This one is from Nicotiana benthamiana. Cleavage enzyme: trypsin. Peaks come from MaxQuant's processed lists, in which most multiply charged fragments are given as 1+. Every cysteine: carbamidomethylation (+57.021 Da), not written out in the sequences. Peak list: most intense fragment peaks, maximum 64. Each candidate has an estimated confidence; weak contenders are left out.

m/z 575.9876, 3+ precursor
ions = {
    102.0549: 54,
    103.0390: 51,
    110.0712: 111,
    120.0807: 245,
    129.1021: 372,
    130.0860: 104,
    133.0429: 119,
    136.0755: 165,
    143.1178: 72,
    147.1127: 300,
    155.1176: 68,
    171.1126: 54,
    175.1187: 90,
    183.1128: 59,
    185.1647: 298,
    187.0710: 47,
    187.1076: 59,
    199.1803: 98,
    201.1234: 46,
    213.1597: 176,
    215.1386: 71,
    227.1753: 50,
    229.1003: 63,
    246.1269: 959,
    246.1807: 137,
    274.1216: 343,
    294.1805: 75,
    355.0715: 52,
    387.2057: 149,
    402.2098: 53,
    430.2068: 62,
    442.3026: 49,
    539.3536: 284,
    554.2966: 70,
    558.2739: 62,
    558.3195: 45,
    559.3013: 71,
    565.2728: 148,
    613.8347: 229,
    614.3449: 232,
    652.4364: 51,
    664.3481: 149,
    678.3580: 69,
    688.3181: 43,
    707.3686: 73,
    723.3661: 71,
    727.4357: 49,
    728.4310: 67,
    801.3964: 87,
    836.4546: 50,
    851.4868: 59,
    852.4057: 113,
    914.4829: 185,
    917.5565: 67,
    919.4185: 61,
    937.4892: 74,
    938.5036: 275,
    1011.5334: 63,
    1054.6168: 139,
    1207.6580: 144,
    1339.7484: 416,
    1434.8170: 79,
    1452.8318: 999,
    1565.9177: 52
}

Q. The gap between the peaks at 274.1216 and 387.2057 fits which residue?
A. The match is leucine or isoleucine (L/I): gap 113.0841, residue mass 113.0841.

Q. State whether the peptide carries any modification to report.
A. None.

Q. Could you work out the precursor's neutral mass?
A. 1724.941 Da. Working: subtract the proton mass 1.00728 from the m/z, then multiply by 3.

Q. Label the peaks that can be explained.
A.
mz,ion
110.0712,imm H
129.1021,y1-H2O+
130.0860,y1-NH3+
133.0429,a1+
143.1178,internal IG-CO
147.1127,y1+
171.1126,internal IG
199.1803,internal IL-CO
227.1753,internal IL
246.1269,a2+
246.1807,y2+
274.1216,b2+
294.1805,internal PPV
387.2057,b3+
442.3026,y4+
539.3536,y5+
613.8347,y11++
652.4364,y6+
917.5565,y8+
1054.6168,y9+
1339.7484,y12+
1434.8170,y13-H2O+
1452.8318,y13+
1565.9177,y14+

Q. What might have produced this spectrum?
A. CILIGDHHQLPPVVK
Assignment confidence: firm, 99%

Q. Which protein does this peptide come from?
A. Intron-binding protein aquarius isoform X1 (LOC104213116, A0A1U7UXT2, Nicotiana sylvestris), residues 1157 to 1171; number of other genes with the same peptide: 2.

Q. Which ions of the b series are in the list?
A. b2 and b3.

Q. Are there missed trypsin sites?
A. No.

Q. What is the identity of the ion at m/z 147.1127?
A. m/z 147.1127, ion y1+, the last residue (K), charge 1+.